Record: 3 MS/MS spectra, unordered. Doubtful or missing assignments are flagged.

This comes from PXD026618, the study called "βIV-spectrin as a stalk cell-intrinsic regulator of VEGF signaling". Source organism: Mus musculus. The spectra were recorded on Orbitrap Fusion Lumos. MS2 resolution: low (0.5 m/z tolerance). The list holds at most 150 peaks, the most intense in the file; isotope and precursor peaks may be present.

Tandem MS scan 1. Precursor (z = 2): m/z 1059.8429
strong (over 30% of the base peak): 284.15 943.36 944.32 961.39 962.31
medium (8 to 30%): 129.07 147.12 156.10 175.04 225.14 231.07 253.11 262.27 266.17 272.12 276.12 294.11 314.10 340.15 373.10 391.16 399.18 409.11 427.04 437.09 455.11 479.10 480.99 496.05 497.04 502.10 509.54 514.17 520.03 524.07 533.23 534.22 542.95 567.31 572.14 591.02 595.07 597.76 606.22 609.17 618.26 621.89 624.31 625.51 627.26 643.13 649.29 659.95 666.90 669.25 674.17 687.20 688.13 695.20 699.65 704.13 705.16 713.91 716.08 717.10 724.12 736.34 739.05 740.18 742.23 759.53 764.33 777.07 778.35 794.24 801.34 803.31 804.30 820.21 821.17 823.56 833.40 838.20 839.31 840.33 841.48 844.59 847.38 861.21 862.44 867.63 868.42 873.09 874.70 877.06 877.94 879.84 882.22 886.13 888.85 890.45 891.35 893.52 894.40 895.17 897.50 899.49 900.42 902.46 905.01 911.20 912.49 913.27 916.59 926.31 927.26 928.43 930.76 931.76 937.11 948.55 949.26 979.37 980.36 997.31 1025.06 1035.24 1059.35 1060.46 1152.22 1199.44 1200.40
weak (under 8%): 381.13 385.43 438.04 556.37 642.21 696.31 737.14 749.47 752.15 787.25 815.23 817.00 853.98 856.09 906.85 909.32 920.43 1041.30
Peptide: DDSHS[Phospho]AEDS[Phospho]EDEKDDHK (prob. 90%); alternatively DDS[Phospho]HSAEDS[Phospho]EDEKDDHK (prob. 5%)
Fragment ions for the leading candidate:
  147.12 y(1) +K
  284.15 y(2) +H
  399.18 y(3) +D
  514.17 y(4) +D
  642.21 y(5) +K
  749.47 y(12)^2+
  231.07 b(2) +DD
  455.11 b(4) +SH
  129.07 y(1)-18
  266.17 y(2)-18
  381.13 y(3)-18
  1199.44 y(10)-98
  437.09 b(4)-18
  524.07 b(5)-98

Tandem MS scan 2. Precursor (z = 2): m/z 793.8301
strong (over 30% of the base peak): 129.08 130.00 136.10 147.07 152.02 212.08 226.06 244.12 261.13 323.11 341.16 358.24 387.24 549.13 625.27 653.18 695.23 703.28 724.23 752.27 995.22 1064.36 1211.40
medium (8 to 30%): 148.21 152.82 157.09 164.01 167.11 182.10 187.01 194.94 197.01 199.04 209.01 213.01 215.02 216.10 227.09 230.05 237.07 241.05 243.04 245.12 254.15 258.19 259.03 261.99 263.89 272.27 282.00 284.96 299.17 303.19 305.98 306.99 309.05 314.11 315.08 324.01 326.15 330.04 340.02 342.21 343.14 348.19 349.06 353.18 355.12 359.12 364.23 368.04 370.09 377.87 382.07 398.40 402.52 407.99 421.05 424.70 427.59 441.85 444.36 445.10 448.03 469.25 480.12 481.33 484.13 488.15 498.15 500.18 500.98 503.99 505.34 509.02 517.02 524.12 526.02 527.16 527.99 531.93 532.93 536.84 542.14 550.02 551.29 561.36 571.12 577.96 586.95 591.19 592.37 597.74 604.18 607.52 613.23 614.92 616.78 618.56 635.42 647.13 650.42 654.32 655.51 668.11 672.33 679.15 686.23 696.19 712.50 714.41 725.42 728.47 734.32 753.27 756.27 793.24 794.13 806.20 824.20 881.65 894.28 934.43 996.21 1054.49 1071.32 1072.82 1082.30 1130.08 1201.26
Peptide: AGEEEHVY[Phospho]SFPNK (prob. 65%); alternatively AGEEEHVYS[Phospho]FPNK (prob. 35%)
Fragment ions for the leading candidate:
  147.07 y(1) +K
  261.13 y(2) +N
  358.24 y(3) +P
  505.34 y(4) +F
  592.37 y(5) +S
  934.43 y(7) +VY[Phospho]
  129.08 b(2) +AG
  387.24 b(4) +EE
  653.18 b(6) +EH
  752.27 b(7) +V
  995.22 b(8) +Y[Phospho]
  1082.30 b(9) +S
  341.16 y(3)-17
  498.15 b(5)-18
  734.32 b(7)-18
  1064.36 b(9)-18
  1211.40 b(10)-18
  230.05 a(3)
  654.32 b(6) isotope
  753.27 b(7) isotope
  996.21 b(8) isotope

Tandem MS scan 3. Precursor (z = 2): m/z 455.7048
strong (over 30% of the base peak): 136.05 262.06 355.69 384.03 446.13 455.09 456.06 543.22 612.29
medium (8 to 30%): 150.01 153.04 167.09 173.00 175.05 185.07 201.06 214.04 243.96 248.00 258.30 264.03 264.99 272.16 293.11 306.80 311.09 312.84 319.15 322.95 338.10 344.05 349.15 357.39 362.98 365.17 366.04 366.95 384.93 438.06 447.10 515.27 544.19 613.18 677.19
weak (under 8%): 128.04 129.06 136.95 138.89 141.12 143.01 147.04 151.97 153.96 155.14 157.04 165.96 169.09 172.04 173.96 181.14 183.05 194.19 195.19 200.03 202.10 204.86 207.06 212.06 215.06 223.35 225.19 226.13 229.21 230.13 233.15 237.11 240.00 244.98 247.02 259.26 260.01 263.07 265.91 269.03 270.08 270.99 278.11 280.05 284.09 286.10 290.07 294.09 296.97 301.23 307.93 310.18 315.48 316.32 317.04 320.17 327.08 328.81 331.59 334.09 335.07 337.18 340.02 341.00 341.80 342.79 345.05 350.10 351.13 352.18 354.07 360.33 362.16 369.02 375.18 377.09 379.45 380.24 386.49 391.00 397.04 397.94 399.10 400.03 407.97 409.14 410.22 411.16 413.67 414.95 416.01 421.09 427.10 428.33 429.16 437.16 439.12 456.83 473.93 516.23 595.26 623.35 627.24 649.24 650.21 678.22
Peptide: LSPS[Phospho]PSSR (prob. 95%)
Fragment ions:
  175.05 y(1) +R
  262.06 y(2) +S
  349.15 y(3) +S
  446.13 y(4) +P
  355.69 y(6)^2+ +PS[Phospho]
  201.06 b(2) +LS
  649.24 b(6)
  515.27 y(5)-98
  612.29 y(6)-98
  173.00 a(2)
  447.10 y(4) isotope
  516.23 y(5)-98 isotope